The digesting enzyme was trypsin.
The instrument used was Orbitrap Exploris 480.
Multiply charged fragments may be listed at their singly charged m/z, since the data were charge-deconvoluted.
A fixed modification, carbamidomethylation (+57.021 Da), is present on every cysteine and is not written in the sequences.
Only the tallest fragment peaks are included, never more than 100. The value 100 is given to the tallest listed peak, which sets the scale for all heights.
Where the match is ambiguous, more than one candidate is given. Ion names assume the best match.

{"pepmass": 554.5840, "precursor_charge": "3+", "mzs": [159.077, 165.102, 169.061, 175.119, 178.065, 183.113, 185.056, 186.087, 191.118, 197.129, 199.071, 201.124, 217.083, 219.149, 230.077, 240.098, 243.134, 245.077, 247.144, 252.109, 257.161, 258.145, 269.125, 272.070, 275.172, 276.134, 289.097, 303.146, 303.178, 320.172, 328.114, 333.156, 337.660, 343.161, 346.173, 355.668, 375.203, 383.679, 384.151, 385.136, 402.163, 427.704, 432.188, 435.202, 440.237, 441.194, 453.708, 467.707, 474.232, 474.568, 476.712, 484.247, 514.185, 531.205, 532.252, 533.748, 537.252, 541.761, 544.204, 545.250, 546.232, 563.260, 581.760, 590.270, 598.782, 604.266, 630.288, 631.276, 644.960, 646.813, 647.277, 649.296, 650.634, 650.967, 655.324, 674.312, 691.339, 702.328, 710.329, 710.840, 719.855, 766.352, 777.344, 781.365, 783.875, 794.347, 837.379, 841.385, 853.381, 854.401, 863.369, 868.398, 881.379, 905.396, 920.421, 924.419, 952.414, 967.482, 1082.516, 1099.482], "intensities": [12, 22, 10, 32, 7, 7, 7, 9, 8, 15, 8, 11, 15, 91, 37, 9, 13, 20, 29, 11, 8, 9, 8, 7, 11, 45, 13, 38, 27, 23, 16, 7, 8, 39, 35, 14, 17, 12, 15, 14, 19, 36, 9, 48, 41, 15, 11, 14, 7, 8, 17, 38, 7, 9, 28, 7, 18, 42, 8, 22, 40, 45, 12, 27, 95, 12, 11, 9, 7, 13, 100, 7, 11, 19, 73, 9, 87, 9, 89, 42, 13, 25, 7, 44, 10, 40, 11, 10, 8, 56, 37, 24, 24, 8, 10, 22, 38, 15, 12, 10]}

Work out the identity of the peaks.
275.17 y2; 435.20 y3; 563.26 y4; 710.33 y5; 355.67 y5^2; 781.37 y6; 868.40 y7; 320.17 b2; 532.25 b4; 647.28 b5; 794.35 b6; 881.38 b7; 441.19 b7^2; 952.41 b8; 476.71 b8^2; 1099.48 b9; 257.16 y2-H2O; 258.15 y2-NH3; 545.25 y4-H2O; 546.23 y4-NH3; 303.15 b2-NH3; 863.37 b7-H2O; 432.19 b7-H2O^2; 467.71 b8-H2O^2; 766.35 a6; 853.38 a7; 924.42 a8; 328.11 internal PN[Deamidated]D

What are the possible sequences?
YRPN[Deamidated]DFSAFQCQK
Match probability: 0.98

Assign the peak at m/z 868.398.
The ion y7 accounts for m/z 868.398: the last 7 residues (SAFQCQK), charge 1+.

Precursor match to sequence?
The error is -0.1 ppm relative to the theoretical m/z of 554.5841.

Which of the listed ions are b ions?
b2, b4, b5, b6, b7, b8 and b9.